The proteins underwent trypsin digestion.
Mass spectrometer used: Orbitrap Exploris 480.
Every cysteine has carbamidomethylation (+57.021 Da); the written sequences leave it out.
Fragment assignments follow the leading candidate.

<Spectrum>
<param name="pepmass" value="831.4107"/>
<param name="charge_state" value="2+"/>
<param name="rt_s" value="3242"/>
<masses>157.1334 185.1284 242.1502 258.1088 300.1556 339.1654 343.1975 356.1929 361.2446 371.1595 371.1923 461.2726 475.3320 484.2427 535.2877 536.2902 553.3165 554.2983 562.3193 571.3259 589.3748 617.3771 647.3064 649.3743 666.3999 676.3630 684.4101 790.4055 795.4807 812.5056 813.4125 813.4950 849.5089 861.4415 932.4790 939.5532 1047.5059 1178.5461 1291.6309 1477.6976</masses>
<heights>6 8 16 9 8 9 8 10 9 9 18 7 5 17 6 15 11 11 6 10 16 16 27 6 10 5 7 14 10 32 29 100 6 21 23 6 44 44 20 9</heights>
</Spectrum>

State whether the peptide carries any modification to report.
None to report.

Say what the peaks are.
157.1334 a2, 185.1284 b2, 242.1502 b3, 258.1088 internal AGE, 300.1556 internal GEL, 343.1975 a4, 371.1923 b4, 461.2726 y5, 562.3193 y6, 676.3630 y7, 790.4055 y8, 861.4415 y9, 932.4790 y10, 1047.5059 y11, 1178.5461 y12, 1291.6309 y13, 1477.6976 y15

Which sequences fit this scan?
IAGELMDAANNTGGSIK (99%)

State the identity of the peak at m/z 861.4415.
That's y9 at m/z 861.4415, in other words the last 9 residues (ANNTGGSIK), charge 1+.

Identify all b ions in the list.
b2, b3 and b4.

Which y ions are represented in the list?
y5, y6, y7, y8, y9, y10, y11, y12, y13 and y15.

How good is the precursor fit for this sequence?
Error -1.3 ppm vs. calculated m/z 831.4118.